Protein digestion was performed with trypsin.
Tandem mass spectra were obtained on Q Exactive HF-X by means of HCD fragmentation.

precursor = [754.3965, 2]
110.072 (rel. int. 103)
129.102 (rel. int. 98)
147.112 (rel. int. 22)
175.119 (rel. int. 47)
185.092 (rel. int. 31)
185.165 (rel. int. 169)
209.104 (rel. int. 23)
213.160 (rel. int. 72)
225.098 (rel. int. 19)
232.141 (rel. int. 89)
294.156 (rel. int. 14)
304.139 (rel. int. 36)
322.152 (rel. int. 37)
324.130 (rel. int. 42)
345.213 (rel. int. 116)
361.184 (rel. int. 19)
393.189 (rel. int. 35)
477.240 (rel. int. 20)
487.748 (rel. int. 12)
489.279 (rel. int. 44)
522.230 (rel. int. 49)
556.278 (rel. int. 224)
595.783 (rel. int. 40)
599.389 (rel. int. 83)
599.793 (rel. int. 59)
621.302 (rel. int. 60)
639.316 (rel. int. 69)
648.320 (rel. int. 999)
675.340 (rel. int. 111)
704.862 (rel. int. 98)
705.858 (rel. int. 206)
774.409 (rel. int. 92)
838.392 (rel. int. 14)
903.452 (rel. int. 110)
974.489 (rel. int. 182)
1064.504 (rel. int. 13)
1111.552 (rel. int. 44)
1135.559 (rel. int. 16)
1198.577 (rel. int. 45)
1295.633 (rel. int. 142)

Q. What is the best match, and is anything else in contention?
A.
1. VLPSHAEVGEKEGR: 0.99

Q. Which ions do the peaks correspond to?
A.
- y1, 175.119
- y2, 232.141
- y3, 361.184
- y4, 489.279
- y6, 675.340
- y7, 774.409
- y8, 903.452
- y9, 974.489
- y9(2+), 487.748
- y10, 1111.552
- y10(2+), 556.278
- y11, 1198.577
- y11(2+), 599.793
- y12, 1295.633
- y12(2+), 648.320
- y13(2+), 704.862
- b2, 213.160
- y12-H2O(2+), 639.316
- a2, 185.165
- PS internal, 185.092
- HA internal, 209.104
- SH internal, 225.098
- PSH-H2O internal, 304.139
- PSH internal, 322.152
- PSHA internal, 393.189
- PSHAE internal, 522.230
- PSHAEV internal, 621.302
- imm H, 110.072

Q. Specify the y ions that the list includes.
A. y1, y2, y3, y4, y6, y7, y8, y9, y10, y11, y12 and y13.

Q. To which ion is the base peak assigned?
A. m/z 648.320 = y12(2+); the last 12 residues (PSHAEVGEKEGR), charge 2+.